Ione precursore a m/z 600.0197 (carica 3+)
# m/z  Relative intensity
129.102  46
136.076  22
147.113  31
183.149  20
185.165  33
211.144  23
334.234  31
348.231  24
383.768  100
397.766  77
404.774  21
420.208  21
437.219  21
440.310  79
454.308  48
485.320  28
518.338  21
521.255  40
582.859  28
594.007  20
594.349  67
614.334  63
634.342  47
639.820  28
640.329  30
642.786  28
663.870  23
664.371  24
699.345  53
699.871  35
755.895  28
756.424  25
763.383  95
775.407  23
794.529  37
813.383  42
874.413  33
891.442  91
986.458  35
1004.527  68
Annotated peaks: y7 (763.38), y8 (891.44), b7 2+ (397.77), y9 (1004.53), p-NH3 3+ (594.35), b8 2+ (454.31), y6 (634.34), y1-H2O (129.10), y5 (521.26), b7 (794.53), y8-NH3 (874.41), y1 (147.11), b4 (485.32), b10 2+ (582.86), b6 2+ (348.23), internal-PL (211.14), y4 (420.21), y8-H2O 2+ (437.22), b9 2+ (518.34), internal-PL-CO (183.15)
Hits: {"SRLKPLVLQEITSGEK": "99%"}
Modifications: none; Monoisotopic mass: 1797.0360 Da; Share of listed intensity explained: 54%; Backbone bonds with an ion: 9 of 15

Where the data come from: Sample details: run type: standard. The technique used to fragment the peptides was HCD. The sample consists of synthetic peptides.